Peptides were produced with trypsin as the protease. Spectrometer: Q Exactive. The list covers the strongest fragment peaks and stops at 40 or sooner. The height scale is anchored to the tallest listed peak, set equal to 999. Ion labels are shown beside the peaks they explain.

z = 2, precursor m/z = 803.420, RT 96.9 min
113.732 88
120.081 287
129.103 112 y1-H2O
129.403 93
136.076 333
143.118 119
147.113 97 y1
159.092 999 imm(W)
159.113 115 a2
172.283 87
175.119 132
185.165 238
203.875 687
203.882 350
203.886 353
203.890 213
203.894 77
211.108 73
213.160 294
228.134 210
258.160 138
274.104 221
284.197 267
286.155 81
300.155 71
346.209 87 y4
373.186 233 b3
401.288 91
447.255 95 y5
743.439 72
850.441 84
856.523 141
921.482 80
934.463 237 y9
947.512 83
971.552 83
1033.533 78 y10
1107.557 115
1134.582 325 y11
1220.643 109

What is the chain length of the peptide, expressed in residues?
The peptide is 15 residues long.

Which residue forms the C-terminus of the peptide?
Lysine [K].

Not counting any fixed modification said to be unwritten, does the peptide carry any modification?
Yes: carbamidomethylation on C8.

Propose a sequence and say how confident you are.
SVWVTVLC[+57.0215]DVTAAGK
Assignment confidence: very strong
Next best: none close

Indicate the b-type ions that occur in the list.
b3.

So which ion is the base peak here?
m/z 159.092 is identified as imm(W), representing the immonium ion of tryptophan.

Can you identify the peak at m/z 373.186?
It is b3 at m/z 373.186: the first 3 residues (SVW), charge 1+.